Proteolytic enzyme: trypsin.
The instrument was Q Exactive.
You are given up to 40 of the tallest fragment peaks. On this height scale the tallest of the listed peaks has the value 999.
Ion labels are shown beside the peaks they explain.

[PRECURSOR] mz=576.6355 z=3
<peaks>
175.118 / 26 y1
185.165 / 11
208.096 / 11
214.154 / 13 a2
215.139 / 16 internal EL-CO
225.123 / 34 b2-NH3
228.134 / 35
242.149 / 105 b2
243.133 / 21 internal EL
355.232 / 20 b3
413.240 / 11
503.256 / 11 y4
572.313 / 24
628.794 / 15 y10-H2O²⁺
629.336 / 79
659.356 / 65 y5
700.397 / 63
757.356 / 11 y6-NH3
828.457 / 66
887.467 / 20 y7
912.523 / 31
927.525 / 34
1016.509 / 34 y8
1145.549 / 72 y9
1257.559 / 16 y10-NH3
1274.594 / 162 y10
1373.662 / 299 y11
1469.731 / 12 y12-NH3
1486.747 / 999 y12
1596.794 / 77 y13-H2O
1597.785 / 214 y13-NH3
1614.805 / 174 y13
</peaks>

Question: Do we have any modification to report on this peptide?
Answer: Nope.

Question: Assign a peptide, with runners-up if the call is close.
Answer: IQLVEEELDRAQER (very strong, 99%)

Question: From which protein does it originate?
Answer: Tropomyosin beta chain (TPM2, P07951), residues 92 to 105 (shared; other genes: 3).